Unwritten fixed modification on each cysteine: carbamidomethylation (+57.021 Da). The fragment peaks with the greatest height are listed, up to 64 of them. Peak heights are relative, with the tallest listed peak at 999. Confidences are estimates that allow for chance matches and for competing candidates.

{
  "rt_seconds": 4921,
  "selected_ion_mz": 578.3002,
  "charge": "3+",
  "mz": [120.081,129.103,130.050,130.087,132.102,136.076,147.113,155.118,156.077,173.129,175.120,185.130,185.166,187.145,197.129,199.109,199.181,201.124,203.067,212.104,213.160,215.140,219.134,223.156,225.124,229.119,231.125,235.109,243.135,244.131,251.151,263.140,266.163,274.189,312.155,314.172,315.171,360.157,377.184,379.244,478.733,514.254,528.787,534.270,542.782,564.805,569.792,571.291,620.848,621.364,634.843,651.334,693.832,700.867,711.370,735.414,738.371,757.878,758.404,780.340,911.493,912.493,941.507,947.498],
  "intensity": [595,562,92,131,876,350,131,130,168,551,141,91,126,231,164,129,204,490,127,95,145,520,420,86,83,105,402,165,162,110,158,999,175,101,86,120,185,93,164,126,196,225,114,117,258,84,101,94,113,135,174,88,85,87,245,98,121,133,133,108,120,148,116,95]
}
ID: KHLEINPDHAIMDSL - very high
Modified residues: none; Formula: C75H121N21O24S; Theoretical neutral mass: 1731.8614 Da; Mass error: +10.0 ppm; Share of listed intensity explained: 24%; Bonds covered: 8 of 14; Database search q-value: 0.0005; Protein match: Histidine kinase/HSP90-like ATPase domain-containing protein (NEMVEDRAFT_v1g178640, A7RJ66); Position in protein: 626-640; Termini: one end was not made by the enzyme; Order not shown by the fragments: K1-H2, E4-N6, P7-D8, A10-I11, M12-D13
Explained peaks:
| m/z | ion |
|---|---|
| 132.10 | y1 |
| 219.13 | y2 |
| 266.16 | b2 |
| 379.24 | b3 |
| 735.41 | b6 |
| 947.50 | b8 |
| 542.78 | b9++ |
| 634.84 | b11++ |
| 757.88 | b13++ |
| 201.12 | y2-H2O |
| 534.27 | b9-NH3++ |
| 569.79 | b10-NH3++ |
| 360.16 | int. IMD |

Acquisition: Source organism: Nematostella vectensis. Sample conditions: material: whole polyps (3 females pooled); strain: North Carolina population; treatment: control (20 °C, normal conditions). The digest was prepared with trypsin. Fragmentation by HCD; spectra measured on Q Exactive.